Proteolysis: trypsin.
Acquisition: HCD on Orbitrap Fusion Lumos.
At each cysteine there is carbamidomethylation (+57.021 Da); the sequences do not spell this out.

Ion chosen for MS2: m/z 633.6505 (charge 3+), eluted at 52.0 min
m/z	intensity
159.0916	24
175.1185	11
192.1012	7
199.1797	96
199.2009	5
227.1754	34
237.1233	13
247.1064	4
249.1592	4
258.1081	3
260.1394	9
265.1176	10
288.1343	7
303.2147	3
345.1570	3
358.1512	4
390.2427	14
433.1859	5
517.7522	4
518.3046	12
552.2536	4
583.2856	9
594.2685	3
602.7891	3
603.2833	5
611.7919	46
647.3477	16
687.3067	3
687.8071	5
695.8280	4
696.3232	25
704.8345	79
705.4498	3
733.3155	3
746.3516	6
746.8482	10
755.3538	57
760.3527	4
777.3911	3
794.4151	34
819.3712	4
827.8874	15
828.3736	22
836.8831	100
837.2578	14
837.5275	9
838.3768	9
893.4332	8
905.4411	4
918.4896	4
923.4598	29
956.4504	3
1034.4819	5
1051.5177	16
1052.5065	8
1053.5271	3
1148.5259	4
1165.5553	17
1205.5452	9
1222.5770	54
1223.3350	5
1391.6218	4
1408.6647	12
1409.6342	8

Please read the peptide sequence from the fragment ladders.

With a charge of 3+, the precursor at m/z 633.6505 amounts to 1897.930 Da as a neutral molecule.

Stepping through the y ions from the C-terminus, beginning from water plus a proton (19.018):
y1 175.1185: +156.1007 = R
y2 303.2147: +128.0962 = K
y4 518.3046: +215.0899 = a gap, perhaps N + T, or Q + S
y5 647.3477: +129.0431 = E
y6 794.4151: +147.0674 = F
y7 923.4598: +129.0447 = E
y8 1051.5177: +128.0579 = Q
y9 1165.5553: +114.0376 = N
y10 1222.5770: +57.0217 = G
y11 1408.6647: +186.0877 = W
The last y ion falls 490.27 short of MH+, which corresponds to an unassigned stretch

In the b series, reading runs from the N-terminus and begins at a proton (1.007):
b2 227.1754: +226.1681 = possibly L/I + L/I
b3 390.2427: +163.0673 = Y

From b 390.2427, y 1408.6647 and the neutral mass: 101.04 = T

Together the steps give <gap 226.1681>YTWGNQEFE<gap 215.0899>KR, with each open stretch written as its mass.

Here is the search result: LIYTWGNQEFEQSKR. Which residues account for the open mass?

LI weighs 226.168, for the gap of 226.1681.
QS weighs 215.091, for the gap of 215.0899.
Peptide mass: 1897.932 Da (calculated).

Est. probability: 0.99
Fragment annotation:
175.1185  y1 +R
303.2147  y2 +K
518.3046  y4 +QS
647.3477  y5 +E
794.4151  y6 +F
923.4598  y7 +E
1051.5177  y8 +Q
1165.5553  y9 +N
583.2856  y9++
1222.5770  y10 +G
611.7919  y10++
1408.6647  y11 +W
704.8345  y11++
755.3538  y12++ +T
836.8831  y13++ +Y
893.4332  y14++ +I
227.1754  b2 +LI
390.2427  b3 +Y
777.3911  y6-NH3
905.4411  y7-H2O
1034.4819  y8-NH3
517.7522  y8-NH3++
1148.5259  y9-NH3
1205.5452  y10-NH3
602.7891  y10-H2O++
603.2833  y10-NH3++
1391.6218  y11-NH3
695.8280  y11-H2O++
696.3232  y11-NH3++
746.3516  y12-H2O++
746.8482  y12-NH3++
827.8874  y13-H2O++
828.3736  y13-NH3++
199.1797  a2
237.1233  int YT-CO
247.1064  int YT-H2O
258.1081  int QE
260.1394  int TW-CO
265.1176  int YT
288.1343  int TW
345.1570  int TWG
358.1512  int WGN
159.0916  immonium W